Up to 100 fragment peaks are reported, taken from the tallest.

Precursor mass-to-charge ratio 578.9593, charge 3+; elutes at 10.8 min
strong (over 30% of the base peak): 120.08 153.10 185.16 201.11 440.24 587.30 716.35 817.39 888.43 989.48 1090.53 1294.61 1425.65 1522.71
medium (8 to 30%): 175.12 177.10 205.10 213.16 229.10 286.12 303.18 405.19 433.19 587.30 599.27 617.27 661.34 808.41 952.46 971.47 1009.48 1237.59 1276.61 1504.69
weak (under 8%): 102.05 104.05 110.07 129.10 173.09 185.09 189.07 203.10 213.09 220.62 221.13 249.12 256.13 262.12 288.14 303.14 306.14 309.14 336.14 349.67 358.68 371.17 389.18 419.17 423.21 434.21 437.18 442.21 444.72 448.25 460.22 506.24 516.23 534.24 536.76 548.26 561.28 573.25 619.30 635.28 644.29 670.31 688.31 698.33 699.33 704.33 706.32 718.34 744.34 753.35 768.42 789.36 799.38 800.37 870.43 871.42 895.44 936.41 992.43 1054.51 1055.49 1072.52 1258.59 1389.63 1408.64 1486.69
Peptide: LVPMGFTTATEFHQR
Confidence: high, 99%
Precursor mass error: +0.1 ppm | Share of listed intensity explained: 81% | Bond coverage: 13 of 14 | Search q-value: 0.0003 | Measured neutral mass: 1733.856 Da
What each peak is: y1 (175.12); y2 (303.18); y3 (440.24); y3 2+ (220.62); y4 (587.30); y5 (716.35); y5 2+ (358.68); y6 (817.39); y7 (888.43); y7 2+ (444.72); y8 (989.48); y9 (1090.53); y10 (1237.59); y10 2+ (619.30); y11 (1294.61); y12 (1425.65); y13 (1522.71); b2 (213.16); y3-NH3 (423.21); y5-H2O (698.33); y5-NH3 (699.33); y5-H2O 2+ (349.67); y6-H2O (799.38); y6-NH3 (800.37); y7-H2O (870.43); y8-H2O (971.47); y9-H2O (1072.52); y9-H2O 2+ (536.76); y11-H2O (1276.61); y12-NH3 (1408.64); y12-H2O 2+ (704.33); y13-H2O (1504.69); y13-NH3 2+ (753.35); a2 (185.16); internal TA (173.09); internal GF-CO (177.10); internal TT-H2O (185.09); internal MG (189.07); internal PM-CO (201.11); internal TT (203.10); internal GF (205.10); internal FT-CO (221.13); internal PM (229.10); internal FT (249.12); internal PMG (286.12); internal GFT-H2O (288.14); internal GFT (306.14); internal MGF (336.14); internal PMGF (433.19); internal PMGFT (534.24); internal PMGFTT (635.28); Imm-E (102.05); Imm-M (104.05); Imm-H (110.07); Imm-F (120.08)

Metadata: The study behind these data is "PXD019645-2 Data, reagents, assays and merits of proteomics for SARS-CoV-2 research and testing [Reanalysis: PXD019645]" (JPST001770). Cell line proteomes, deep-scale with peptide fractionation; LC-MS/MS on an Orbitrap Fusion Lumos; reanalysed with MaxQuant. Peptides were generated by digestion with trypsin. The data come from Orbitrap Fusion Lumos.